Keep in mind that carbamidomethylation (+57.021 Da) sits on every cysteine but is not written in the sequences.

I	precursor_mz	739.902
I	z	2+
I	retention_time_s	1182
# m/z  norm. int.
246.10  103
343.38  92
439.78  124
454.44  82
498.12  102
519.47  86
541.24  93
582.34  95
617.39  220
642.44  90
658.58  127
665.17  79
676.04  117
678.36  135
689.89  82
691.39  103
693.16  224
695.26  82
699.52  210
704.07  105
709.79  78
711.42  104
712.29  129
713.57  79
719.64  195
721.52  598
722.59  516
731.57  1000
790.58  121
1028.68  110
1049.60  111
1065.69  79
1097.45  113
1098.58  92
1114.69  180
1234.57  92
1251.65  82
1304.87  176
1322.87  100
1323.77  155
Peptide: RAHSVAAQGGINAAR, probability 99%
PTMs: none
Elemental formula: C60H103N25O19
Share of listed intensity explained: 12%
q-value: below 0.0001
Observed mass: 1477.789 Da
Residues whose order the peaks leave open: S4-Q8, G9-A13
Peaks accounted for: [(246.10, "y2+"), (658.58, "y7+"), (1114.69, "y12+"), (1251.65, "y13+"), (1304.87, "b14+"), (1322.87, "y14+")]

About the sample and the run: Sample organism: Cutibacterium granulosum DSM 20700. Protein cleavage by trypsin. The measurements used Orbitrap Fusion Lumos as the mass spectrometer and CID for fragmentation. Expect fragment mass errors of up to 0.5 m/z.